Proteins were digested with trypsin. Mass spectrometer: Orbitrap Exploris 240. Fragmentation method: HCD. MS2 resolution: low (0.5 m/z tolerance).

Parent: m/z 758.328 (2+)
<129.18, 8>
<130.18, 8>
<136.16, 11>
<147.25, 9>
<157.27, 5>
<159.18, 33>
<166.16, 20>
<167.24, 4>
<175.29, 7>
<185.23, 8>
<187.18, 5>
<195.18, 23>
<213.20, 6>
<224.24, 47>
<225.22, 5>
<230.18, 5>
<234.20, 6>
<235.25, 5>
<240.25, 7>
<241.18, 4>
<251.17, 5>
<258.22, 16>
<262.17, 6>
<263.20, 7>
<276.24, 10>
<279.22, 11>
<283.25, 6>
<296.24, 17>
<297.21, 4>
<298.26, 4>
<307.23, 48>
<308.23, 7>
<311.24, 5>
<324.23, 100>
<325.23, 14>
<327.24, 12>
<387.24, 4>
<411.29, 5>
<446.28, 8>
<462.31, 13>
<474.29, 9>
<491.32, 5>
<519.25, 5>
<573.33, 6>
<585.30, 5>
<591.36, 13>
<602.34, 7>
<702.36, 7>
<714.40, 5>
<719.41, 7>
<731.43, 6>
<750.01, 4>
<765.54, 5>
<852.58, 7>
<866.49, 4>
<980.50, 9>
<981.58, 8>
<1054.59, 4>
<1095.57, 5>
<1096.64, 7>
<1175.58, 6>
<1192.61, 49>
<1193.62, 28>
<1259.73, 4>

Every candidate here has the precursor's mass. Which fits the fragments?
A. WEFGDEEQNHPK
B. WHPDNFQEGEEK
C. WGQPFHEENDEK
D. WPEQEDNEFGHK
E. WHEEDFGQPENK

Pick B, WHPDNFQEGEEK. Matching the b and y ions to the spectrum gives 1 for A, 11 for B, 2 for C, 3 for D and 3 for E.

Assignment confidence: confident, 99%
Ion assignments: y1-H2O 129.18, y1 147.25, y2-H2O 258.22, y2 276.24, a2 296.24, b2 324.23, y3-H2O 387.24, y4 462.31, y5-H2O 573.33, y5 591.36, y6-NH3 702.36, y6 719.41, y7 866.49, y8 980.50, b8 1054.59, y9 1095.57, y10-NH3 1175.58, y10 1192.61, y10 13C 1193.62